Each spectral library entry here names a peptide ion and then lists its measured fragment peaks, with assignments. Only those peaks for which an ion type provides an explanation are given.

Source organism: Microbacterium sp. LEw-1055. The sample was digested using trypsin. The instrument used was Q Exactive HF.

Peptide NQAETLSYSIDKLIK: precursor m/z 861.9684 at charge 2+
> 129.103;22 (y1-H2O+)
> 147.112;12 (y1+)
> 226.082;32 (b2-NH3+)
> 243.109;100 (b2+)
> 297.120;13 (b3-NH3+)
> 314.145;17 (b3+)
> 501.380;10 (y4+)
> 816.510;10 (y7+)
> 1179.705;10 (y10+)
> 1280.724;11 (y11+)
> 1480.832;10 (y13+)
Match probability: 0.99

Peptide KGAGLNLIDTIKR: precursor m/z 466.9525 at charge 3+
> 129.067;6 (internal GA)
> 175.119;67 (y1+)
> 286.187;8 (y2-NH3+)
> 303.215;15 (y2+)
> 314.182;6 (b4+)
> 416.299;8 (y3+)
> 427.268;14 (b5+)
> 517.344;46 (y4+)
> 524.284;32 (b6-NH3+)
> 541.309;44 (b6+)
> 632.373;100 (y5+)
> 654.393;23 (b7+)
> 745.455;25 (y6+)
Match probability: 0.99

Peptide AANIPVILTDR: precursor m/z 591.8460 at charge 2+
> 86.097;12 (imm L/I)
> 87.056;100 (imm N)
> 115.086;10 (a2+)
> 143.081;46 (b2+)
> 175.119;40 (y1+)
> 257.124;82 (b3+)
> 617.361;11 (y5+)
> 813.477;92 (y7+)
Match probability: 0.99

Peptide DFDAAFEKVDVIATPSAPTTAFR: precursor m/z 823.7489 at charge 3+
> 175.119;8 (y1+)
> 235.108;49 (a2+)
> 263.104;19 (b2+)
> 378.131;22 (b3+)
> 449.168;7 (b4+)
> 520.204;10 (b5+)
> 667.266;7 (b6+)
> 692.380;55 (y6+)
> 763.404;10 (y7+)
> 850.442;24 (y8+)
> 947.494;100 (y9+)
> 1048.543;21 (y10+)
> 1119.587;10 (y11+)
> 1138.495;18 (b10+)
> 1139.491;21 (b10+ 13C)
> 1237.578;8 (b11+)
Match probability: 0.99

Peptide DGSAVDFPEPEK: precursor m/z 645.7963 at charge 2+
> 102.055;7 (imm E)
> 120.081;11 (imm F)
> 129.102;13 (y1-H2O+)
> 130.086;9 (y1-NH3+)
> 131.081;25 (internal SA-CO)
> 147.113;11 (y1+)
> 159.076;33 (internal SA)
> 173.055;22 (b2+)
> 199.108;11 (internal PE-CO)
> 227.102;46 (internal PE)
> 242.076;60 (b3-H2O+)
> 258.145;7 (y2-H2O+)
> 260.087;34 (b3+)
> 313.113;41 (b4-H2O+)
> 331.125;12 (b4+)
> 373.208;100 (y3+)
> 599.303;32 (y5+)
> 746.372;24 (y6+)
> 861.389;20 (y7+)
> 960.474;9 (y8+)
> 1031.500;7 (y9+)
Match probability: 0.99

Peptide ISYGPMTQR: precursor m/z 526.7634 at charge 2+
> 84.045;4 (imm Q-NH3)
> 86.097;100 (imm L/I)
> 136.076;65 (imm Y)
> 158.092;3 (y1-NH3+)
> 173.128;16 (a2+)
> 175.120;20 (y1+)
> 201.124;12 (b2+)
> 404.226;4 (y3+)
> 535.266;4 (y4+)
> 632.320;16 (y5+)
> 689.344;23 (y6+)
> 852.404;12 (y7+)
> 939.434;13 (y8+)
Match probability: 0.99